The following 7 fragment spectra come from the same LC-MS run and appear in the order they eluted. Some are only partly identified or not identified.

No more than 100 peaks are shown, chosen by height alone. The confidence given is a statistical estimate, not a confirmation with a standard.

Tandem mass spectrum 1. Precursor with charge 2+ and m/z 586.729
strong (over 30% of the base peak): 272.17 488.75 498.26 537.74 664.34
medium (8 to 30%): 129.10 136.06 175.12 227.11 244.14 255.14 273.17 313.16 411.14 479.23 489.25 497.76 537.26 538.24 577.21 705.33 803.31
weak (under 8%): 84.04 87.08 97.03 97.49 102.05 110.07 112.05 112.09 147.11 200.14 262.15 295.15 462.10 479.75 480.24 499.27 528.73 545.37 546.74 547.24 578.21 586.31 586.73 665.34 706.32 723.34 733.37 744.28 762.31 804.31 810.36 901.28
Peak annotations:
  84.04 Imm-E-H2O
  102.05 Imm-E
  112.09 Imm-R-NH3
  175.12 y1+
  227.11 b2-NH3+
  244.14 b2+
  255.14 y2-NH3+
  272.17 y2+
  273.17 y2+ isotope
  313.16 b3-H3PO4+
  411.14 b3+
  498.26 y4+
  499.27 y4+ isotope
  537.74 p-H3PO4++
  538.24 p-H3PO4++ isotope
  577.21 b5-H3PO4+
  586.73 p++
  664.34 y6-H3PO4+
  665.34 y6-H3PO4+ isotope
  762.31 y6+
  803.31 b7-H3PO4+
  804.31 b7-H3PO4+ isotope
  901.28 b7+
Interpretation: SRS(ph)PS(ph)PEPR [0.99]
Monoisotopic mass: 1171.4424 Da
Measured neutral mass: 1171.443 Da
Stretches of unproven order: S1-R2, P4-S5, P6-E7

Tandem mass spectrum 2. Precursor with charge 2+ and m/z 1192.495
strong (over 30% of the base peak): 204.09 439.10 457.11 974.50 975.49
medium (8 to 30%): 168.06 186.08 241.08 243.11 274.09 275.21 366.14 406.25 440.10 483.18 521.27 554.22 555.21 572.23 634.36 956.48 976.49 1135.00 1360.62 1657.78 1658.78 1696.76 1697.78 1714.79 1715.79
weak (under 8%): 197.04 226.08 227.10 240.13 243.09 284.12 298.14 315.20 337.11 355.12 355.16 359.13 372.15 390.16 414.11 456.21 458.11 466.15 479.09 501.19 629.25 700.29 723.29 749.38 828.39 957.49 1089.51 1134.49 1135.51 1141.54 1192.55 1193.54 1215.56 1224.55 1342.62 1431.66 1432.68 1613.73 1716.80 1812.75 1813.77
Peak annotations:
  227.10 internal PE
  241.08 b2-H2O+
  243.11 internal NQ
  275.21 y2+
  284.12 internal GPE
  298.14 internal PEA
  355.12 b3-H2O+
  355.16 internal AGPE
  406.25 y3+
  483.18 b4-H2O+
  501.19 b4+
  521.27 y4+
  554.22 b5-H2O+
  555.21 b5-NH3+
  572.23 b5+
  629.25 b6+
  634.36 y5+
  700.29 internal PQDLDM
  749.38 y6+
  956.48 y8-H2O+
  957.49 y8-H2O+ isotope
  974.50 y8+
  975.49 y8+ isotope
  976.49 y8+ 2nd isotope
  1089.51 y9+
  1360.62 y12-H3PO4+
  1431.66 y13-H3PO4+
  1657.78 y15-H3PO4+
  1658.78 y15-H3PO4+ isotope
  1714.79 y16-H3PO4+
  1715.79 y16-H3PO4+ isotope
  1716.80 y16-H3PO4+ 2nd isotope
  1812.75 y16+
Interpretation: EENQAGPEATTS(ph)DPQDLDMKK [0.45]; alternatively EENQAGPEAT(ph)TSDPQDLDMKK [0.20]; alternatively EENQAGPEATT(ph)SDPQDLDMKK [0.20]
The peaks do not settle the modification site.
Measured neutral mass: 2382.975 Da

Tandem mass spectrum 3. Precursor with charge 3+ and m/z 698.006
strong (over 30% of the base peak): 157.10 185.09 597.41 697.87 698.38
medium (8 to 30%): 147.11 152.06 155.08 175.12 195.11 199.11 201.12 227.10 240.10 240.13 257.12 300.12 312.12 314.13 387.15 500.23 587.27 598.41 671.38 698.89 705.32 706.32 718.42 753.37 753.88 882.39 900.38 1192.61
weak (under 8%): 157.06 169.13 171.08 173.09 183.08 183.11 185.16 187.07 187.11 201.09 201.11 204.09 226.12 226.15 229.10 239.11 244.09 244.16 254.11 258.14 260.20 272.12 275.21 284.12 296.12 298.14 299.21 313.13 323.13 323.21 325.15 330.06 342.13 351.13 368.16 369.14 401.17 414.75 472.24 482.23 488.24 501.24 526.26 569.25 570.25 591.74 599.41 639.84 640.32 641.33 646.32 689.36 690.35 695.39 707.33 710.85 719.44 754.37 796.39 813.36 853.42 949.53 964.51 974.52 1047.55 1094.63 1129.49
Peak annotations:
  147.11 y1+
  157.10 a2+
  185.09 b2+
  254.11 b3-H2O+
  272.12 b3+
  275.21 y2+
  296.12 internal SPE-H2O
  299.21 y5++
  300.12 internal PSD
  314.13 internal SPE
  323.21 internal PPK
  369.14 b4-H2O+
  387.15 b4+
  472.24 a5+
  482.23 b5-H2O+
  500.23 b5+
  501.24 b5+ isotope
  569.25 b6-H2O+
  587.27 b6+
  597.41 y5+
  598.41 y5+ isotope
  599.41 y5+ 2nd isotope
  640.32 y11++
  753.37 y13++
  813.36 b8+
  853.42 y15++
  882.39 b9-H2O+
  900.38 b9+
  964.51 y8+
  1094.63 y10-H3PO4+
  1192.61 y10+
Interpretation: SPSDLSPESPMLSS(ph)PPKKK [0.80]; alternatively SPSDLSPESPMLS(ph)SPPKKK [0.15]
The peaks do not settle the modification site.
Measured neutral mass: 2090.996 Da

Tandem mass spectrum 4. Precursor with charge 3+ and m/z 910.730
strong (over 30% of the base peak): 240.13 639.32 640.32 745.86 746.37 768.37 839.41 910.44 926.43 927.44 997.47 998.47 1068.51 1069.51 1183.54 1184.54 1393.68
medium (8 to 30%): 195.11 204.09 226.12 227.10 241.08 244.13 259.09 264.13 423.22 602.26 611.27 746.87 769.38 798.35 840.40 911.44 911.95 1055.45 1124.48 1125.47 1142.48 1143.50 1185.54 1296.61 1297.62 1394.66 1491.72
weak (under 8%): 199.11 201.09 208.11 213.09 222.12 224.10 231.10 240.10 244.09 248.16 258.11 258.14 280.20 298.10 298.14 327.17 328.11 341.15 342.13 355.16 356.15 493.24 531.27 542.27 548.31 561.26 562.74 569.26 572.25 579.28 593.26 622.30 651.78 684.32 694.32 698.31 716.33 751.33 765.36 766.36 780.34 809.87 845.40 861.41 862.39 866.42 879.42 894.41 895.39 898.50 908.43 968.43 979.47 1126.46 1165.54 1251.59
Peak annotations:
  195.11 internal PP
  199.11 internal EP-CO
  201.09 internal AE
  226.12 internal TAA-H2O
  227.10 internal EP
  240.13 b2-H2O+
  244.13 internal TAA
  258.11 internal DAA
  258.14 b2+
  298.14 internal AEP
  423.22 internal PPID
  542.27 y4+
  622.30 y5-NH3+
  639.32 y5+
  640.32 y5+ isotope
  745.86 y14++
  746.37 y14++ isotope
  746.87 y14++ 2nd isotope
  751.33 y6-NH3+
  768.37 y6+
  769.38 y6+ isotope
  780.34 b7-H2O+
  798.35 b7+
  839.41 y7+
  840.40 y7+ isotope
  908.43 y8-H2O+
  926.43 y8+
  927.44 y8+ isotope
  968.43 b9-H2O+
  979.47 y9-H2O+
  997.47 y9+
  998.47 y9+ isotope
  1055.45 b10-H2O+
  1068.51 y10+
  1069.51 y10+ isotope
  1142.48 b11-H3PO4+
  1165.54 y11-H2O+
  1183.54 y11+
  1184.54 y11+ isotope
  1185.54 y11+ 2nd isotope
  1296.61 y12+
  1297.62 y12+ isotope
  1393.68 y13+
Interpretation: EKTAAC(cam)HTSSS(ph)PPIDAASAEPYGFR [0.60]; alternatively EKTAAC(cam)HTSS(ph)SPPIDAASAEPYGFR [0.15]; alternatively EKTAAC(cam)HTS(ph)SSPPIDAASAEPYGFR [0.10]; alternatively EKTAAC(cam)HT(ph)SSSPPIDAASAEPYGFR [0.10]
The peaks do not settle the modification site.
Measured neutral mass: 2729.168 Da

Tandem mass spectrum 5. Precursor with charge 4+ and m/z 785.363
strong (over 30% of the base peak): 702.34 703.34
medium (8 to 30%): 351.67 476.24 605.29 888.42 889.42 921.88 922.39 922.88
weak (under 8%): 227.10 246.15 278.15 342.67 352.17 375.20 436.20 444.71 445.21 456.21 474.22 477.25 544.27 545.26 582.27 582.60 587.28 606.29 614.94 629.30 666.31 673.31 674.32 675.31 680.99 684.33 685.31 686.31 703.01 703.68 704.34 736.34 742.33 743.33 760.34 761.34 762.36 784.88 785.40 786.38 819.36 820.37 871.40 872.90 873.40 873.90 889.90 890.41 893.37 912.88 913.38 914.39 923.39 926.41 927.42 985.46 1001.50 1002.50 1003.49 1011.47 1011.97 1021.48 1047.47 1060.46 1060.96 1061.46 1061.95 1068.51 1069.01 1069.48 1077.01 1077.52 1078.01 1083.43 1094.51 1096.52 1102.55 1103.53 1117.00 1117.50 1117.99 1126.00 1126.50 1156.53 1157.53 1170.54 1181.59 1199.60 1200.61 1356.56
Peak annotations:
  227.10 internal PE
  246.15 y2+
  342.67 y6-H2O++
  351.67 y6++
  352.17 y6++ isotope
  375.20 y3+
  436.20 y7-NH3++
  444.71 y7++
  445.21 y7++ isotope
  456.21 b4-H2O+
  474.22 b4+
  476.24 y4+
  477.25 y4+ isotope
  545.26 b5+
  587.28 y5-H2O+
  605.29 y5+
  606.29 y5+ isotope
  673.31 b6+
  674.32 b6+ isotope
  675.31 b6+ 2nd isotope
  684.33 y6-H2O+
  685.31 y6-NH3+
  686.31 y6-NH3+ isotope
  702.34 y6+
  703.34 y6+ isotope
  704.34 y6+ 2nd isotope
  742.33 b7-H2O+
  760.34 b7+
  761.34 b7+ isotope
  871.40 y7-NH3+
  872.90 b17-H3PO4++
  873.40 b17-H3PO4++ isotope
  873.90 b17-H3PO4++ 2nd isotope
  888.42 y7+
  889.42 y7+ isotope
  893.37 b16++
  912.88 b17-H2O++
  913.38 b17-NH3++
  921.88 b17++
  922.39 b17++ isotope
  922.88 b17++ 2nd isotope
  923.39 b17++ 3rd isotope
  926.41 b9-H3PO4+
  927.42 b9-H3PO4+ isotope
  1001.50 y8+
  1002.50 y8+ isotope
  1060.46 b20-H2O++
  1060.96 b20-H2O++ isotope
  1061.46 b20-H2O++ 2nd isotope
  1061.95 b20-H2O++ 3rd isotope
  1077.01 b21-H3PO4++
  1077.52 b21-H3PO4++ isotope
  1102.55 y9+
  1117.00 b21-H2O++
  1117.50 b21-H2O++ isotope
  1117.99 b21-H2O++ 2nd isotope
  1126.00 b21++
  1126.50 b21++ isotope
  1181.59 y10-H2O+
  1199.60 y10+
  1200.61 y10+ isotope
Interpretation: SEKEAQSPS(ph)PPHPVSM(ox)GPPTLWPETEAR [0.90]; alternatively SEKEAQSPSPPHPVS(ph)M(ox)GPPTLWPETEAR [0.05]
The peaks do not settle the modification site.
Monoisotopic mass: 3137.4165 Da
Measured neutral mass: 3137.423 Da
Stretches of unproven order: S1-E4, P8-M16, A27-R28

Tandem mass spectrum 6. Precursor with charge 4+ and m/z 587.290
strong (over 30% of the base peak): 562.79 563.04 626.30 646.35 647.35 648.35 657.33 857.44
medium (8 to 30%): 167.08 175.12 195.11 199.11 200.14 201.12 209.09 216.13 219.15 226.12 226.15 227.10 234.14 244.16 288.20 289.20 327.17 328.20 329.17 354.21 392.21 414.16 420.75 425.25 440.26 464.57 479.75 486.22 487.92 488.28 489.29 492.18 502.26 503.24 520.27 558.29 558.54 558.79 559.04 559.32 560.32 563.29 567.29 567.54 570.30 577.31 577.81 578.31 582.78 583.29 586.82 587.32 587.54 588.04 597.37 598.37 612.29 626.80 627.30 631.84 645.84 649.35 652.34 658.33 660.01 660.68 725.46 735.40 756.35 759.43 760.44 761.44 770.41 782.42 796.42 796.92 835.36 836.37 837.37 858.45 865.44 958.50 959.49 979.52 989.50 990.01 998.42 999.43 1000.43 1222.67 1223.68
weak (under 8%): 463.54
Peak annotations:
  216.13 y2-H2O+
  234.14 y2+
  327.17 b3-H3PO4+
  329.17 y6++
  392.21 y4+
  440.26 b4-H3PO4+
  479.75 y9++
  502.26 y5-H2O+
  503.24 y5-NH3+
  520.27 y5+
  562.79 p-H3PO4++++
  563.04 p-H3PO4++++ isotope
  563.29 p-H3PO4++++ 2nd isotope
  577.31 b10-H3PO4++
  577.81 b10-H3PO4++ isotope
  578.31 b10-H3PO4++ 2nd isotope
  582.78 p-H2O++++
  626.30 b10++
  626.80 b10++ isotope
  627.30 b10++ 2nd isotope
  645.84 b11-H3PO4++
  652.34 b6-H3PO4+
  657.33 y6+
  658.33 y6+ isotope
  770.41 y7+
  796.42 b14-H3PO4++
  796.92 b14-H3PO4++ isotope
  857.44 y8+
  858.45 y8+ isotope
  958.50 y9+
  959.49 y9+ isotope
Interpretation: TRS(ph)LPDRTPFHTSLHQGTSK [0.50]; alternatively T(ph)RSLPDRTPFHTSLHQGTSK [0.45]
The peaks do not settle the modification site.
Measured neutral mass: 2345.131 Da

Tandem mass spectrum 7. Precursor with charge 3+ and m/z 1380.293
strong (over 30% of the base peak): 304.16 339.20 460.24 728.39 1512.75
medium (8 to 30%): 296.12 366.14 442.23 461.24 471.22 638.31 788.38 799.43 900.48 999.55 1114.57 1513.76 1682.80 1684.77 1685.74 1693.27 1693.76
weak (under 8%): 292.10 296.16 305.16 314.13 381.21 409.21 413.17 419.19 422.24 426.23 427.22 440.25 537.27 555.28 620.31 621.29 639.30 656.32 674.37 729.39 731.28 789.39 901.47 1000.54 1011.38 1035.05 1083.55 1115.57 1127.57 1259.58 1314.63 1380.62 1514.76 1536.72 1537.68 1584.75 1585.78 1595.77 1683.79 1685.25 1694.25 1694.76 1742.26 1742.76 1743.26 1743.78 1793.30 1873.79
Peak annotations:
  296.12 b3-H2O+
  304.16 y2+
  305.16 y2+ isotope
  314.13 b3+
  339.20 internal PLQ
  409.21 b4-H2O+
  413.17 internal PAED
  419.19 y3+
  426.23 internal SPLQ
  427.22 b4+
  440.25 internal PLQT
  442.23 y8-NH3++
  537.27 b5-H2O+
  555.28 b5+
  638.31 b6-H2O+
  639.30 b6-NH3+
  656.32 b6+
  728.39 y6+
  729.39 y6+ isotope
  799.43 y7+
  900.48 y8+
  999.55 y9+
  1114.57 y10+
  1115.57 y10+ isotope
  1314.63 y12+
  1512.75 y14+
  1513.76 y14+ isotope
  1514.76 y14+ 2nd isotope
  1595.77 y15-H3PO4+
  1682.80 y16-H3PO4+
  1693.27 y33-H3PO4++
  1693.76 y33-H3PO4++ isotope
  1742.26 y33++
  1742.76 y33++ isotope
  1743.26 y33++ 2nd isotope
  1743.78 y33++ 3rd isotope
Interpretation: ESPLQTPAEDGSEELGSETSDAKST(ph)PTAEDVTAPLVDER [0.65]; alternatively ESPLQTPAEDGSEELGSETSDAKS(ph)TPTAEDVTAPLVDER [0.15]; alternatively another sequence or form [0.20]
The peaks do not settle the modification site.
Measured neutral mass: 4137.857 Da

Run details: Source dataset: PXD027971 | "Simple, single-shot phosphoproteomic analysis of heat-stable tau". Organisms in this study: Macaca mulatta and Rattus norvegicus. Sample details: material: dorsolateral prefrontal cortex; time: 19.5 years of age; age group: aged, low tau phosphorylation; extract: heat-stable fraction, TiO2 phosphopeptide enrichment. Digested with trypsin. Note that the instrument was Q Exactive.